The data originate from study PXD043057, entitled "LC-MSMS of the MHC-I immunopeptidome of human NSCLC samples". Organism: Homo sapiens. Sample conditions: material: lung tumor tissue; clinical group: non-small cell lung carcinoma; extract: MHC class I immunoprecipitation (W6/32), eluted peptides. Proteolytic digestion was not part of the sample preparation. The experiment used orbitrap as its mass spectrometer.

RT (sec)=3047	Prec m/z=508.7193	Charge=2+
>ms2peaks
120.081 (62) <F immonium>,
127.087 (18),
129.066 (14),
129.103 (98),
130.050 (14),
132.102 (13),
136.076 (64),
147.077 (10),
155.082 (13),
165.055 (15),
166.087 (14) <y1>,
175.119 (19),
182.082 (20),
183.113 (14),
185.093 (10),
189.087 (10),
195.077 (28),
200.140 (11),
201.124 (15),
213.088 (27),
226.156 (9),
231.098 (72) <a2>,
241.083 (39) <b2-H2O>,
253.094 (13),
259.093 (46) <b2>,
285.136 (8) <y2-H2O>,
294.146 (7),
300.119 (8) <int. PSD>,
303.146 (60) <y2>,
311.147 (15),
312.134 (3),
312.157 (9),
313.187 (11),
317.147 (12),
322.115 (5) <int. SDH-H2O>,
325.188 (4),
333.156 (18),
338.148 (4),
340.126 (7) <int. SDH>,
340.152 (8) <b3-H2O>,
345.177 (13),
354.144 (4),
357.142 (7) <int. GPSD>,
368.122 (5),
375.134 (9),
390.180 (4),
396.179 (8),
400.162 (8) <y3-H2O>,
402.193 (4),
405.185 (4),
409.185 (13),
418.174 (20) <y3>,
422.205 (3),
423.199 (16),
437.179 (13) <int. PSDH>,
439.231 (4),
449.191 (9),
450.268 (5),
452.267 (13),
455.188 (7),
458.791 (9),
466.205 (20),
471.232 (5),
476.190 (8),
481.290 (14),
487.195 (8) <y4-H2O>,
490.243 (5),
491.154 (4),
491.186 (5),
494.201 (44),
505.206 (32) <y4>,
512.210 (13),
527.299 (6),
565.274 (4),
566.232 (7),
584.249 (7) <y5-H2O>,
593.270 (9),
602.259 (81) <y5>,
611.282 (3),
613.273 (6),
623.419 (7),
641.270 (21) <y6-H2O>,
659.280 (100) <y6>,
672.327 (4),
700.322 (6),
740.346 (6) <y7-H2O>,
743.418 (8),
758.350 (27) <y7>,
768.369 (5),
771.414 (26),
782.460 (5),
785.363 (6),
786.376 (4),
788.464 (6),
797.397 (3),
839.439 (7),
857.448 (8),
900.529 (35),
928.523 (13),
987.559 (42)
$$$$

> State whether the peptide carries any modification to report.
No, none to report.

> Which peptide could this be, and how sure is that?
EEVGPSDHF (99%)

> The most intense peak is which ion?
The peak at m/z 659.280 is assigned to y6, which represents the last 6 residues (GPSDHF), charge 1+.